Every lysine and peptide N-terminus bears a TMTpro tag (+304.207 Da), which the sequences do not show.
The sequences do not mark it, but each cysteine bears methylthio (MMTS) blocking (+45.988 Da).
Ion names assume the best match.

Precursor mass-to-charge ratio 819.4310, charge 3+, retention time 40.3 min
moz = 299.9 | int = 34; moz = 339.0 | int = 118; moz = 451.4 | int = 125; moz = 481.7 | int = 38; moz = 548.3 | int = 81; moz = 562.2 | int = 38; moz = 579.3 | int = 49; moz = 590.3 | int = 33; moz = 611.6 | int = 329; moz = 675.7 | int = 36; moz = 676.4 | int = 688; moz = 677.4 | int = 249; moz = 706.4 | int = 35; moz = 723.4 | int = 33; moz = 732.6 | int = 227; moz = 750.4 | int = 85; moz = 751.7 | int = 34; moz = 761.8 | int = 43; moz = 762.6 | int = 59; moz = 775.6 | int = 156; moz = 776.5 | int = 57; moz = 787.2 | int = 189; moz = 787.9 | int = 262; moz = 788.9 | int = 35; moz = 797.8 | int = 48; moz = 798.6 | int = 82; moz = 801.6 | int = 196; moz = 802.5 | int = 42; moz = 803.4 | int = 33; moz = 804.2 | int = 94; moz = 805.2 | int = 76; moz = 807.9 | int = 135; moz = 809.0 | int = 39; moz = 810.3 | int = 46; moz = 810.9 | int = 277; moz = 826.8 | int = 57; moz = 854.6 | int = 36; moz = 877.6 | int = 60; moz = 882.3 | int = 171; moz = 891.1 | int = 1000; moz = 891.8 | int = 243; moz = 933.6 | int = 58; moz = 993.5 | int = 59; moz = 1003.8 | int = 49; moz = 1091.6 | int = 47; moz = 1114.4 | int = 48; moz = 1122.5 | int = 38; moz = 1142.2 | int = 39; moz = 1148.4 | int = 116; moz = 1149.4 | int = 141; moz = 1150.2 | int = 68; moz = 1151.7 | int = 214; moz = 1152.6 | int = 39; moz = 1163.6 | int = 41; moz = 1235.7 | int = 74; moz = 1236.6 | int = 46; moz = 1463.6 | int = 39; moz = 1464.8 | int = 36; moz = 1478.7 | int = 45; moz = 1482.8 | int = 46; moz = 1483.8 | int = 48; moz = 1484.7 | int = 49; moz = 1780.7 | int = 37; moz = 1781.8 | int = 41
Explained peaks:
mz,ion
451.4,y1
579.3,y2
676.4,y3
339.0,y3(2+)
993.5,y6
1122.5,y7
1235.7,y8
548.3,b2
481.7,b6(2+)
611.6,b9(2+)
1463.6,b11
732.6,b11(2+)
775.6,b12(2+)
1780.7,b14
891.1,b14(2+)
1003.8,b16(2+)
723.4,b11-18(2+)
882.3,b14-18(2+) or b14-17(2+)
677.4,y3 13C
1236.6,y8 13C
1464.8,b11 13C
1781.8,b14 13C
Suggested sequence: SRPTSEGSDIESTEPQK (99%)
Modifications: only the fixed ones; Calculated mass: 2455.2688 Da; Explained intensity: 52%; Bond coverage: 9 of 16; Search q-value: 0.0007; From protein: La-related protein 7 (LARP7, Q4G0J3); Residues: 254-270; Taxon: Homo sapiens; Measured neutral mass: 2455.271 Da; Order not shown by the fragments: S1-R2, P3-E6, G7-D9, T13-E14

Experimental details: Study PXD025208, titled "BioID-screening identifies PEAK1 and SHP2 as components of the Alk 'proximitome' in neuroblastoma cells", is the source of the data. Sample organism: Homo sapiens. enzyme=trypsin. The fragmentation method was CID, and the measurements were made on Orbitrap Fusion Lumos. Fragment m/z values are accurate only to about 0.5.